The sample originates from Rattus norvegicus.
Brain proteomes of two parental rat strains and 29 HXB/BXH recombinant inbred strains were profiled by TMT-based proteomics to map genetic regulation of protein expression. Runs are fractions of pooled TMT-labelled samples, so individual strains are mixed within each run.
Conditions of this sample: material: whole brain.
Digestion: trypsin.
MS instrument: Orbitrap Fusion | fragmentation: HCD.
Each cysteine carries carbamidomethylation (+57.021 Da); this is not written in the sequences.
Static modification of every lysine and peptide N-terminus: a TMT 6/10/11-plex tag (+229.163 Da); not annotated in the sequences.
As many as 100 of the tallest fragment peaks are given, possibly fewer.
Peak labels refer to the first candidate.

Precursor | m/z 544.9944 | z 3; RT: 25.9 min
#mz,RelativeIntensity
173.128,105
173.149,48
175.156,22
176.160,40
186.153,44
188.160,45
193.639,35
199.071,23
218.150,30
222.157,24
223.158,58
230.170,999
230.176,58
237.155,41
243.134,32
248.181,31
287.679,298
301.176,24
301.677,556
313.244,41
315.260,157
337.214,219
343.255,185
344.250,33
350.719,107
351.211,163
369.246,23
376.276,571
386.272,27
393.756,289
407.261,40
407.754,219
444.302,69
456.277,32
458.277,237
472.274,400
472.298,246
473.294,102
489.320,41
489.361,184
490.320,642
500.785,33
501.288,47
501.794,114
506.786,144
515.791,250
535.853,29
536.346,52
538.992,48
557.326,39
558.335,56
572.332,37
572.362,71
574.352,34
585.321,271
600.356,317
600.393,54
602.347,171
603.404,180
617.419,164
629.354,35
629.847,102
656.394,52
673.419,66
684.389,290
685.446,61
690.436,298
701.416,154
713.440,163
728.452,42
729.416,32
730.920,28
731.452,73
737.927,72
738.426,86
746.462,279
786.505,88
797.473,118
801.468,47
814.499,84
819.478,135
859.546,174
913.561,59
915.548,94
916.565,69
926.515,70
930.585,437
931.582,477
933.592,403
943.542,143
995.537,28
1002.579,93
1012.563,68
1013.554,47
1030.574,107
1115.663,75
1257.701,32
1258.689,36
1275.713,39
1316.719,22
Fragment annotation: 376.276 -> y1 +K, 490.320 -> y2 +N, 603.404 -> y3 +L, 690.436 -> y4 +S, 819.478 -> y5 +E, 386.272 -> b1 +R, 193.639 -> b1(2+), 237.155 -> b2(2+) +S, 602.347 -> b3 +E, 301.677 -> b3(2+), 701.416 -> b4 +V, 351.211 -> b4(2+), 814.499 -> b5 +L, 407.754 -> b5(2+), 943.542 -> b6 +E, 472.274 -> b6(2+), 1030.574 -> b7 +S, 515.791 -> b7(2+), 572.332 -> b8(2+) +L, 1257.701 -> b9 +N, 629.354 -> b9(2+), 473.294 -> y2-17, 801.468 -> y5-18, 456.277 -> b2-17, 585.321 -> b3-17, 684.389 -> b4-17, 797.473 -> b5-17, 926.515 -> b6-17, 1012.563 -> b7-18, 1013.554 -> b7-17, 506.786 -> b7-18(2+), 574.352 -> a3, 673.419 -> a4, 786.505 -> a5, 915.548 -> a6, 1002.579 -> a7, 538.992 -> p-18(3+), 243.134 -> LE internal, 230.170 -> tag ion
Possible identities:
#1 RSEVLESLNK (0.99)
Modified residues: only the fixed ones
Elemental formula: C65[13C]8H127N17[15N]2O22
Monoisotopic mass: 1631.9612 Da
Mass error: +0.1 ppm
Bond coverage: 9 of 9
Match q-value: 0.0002
Order not shown by the fragments: none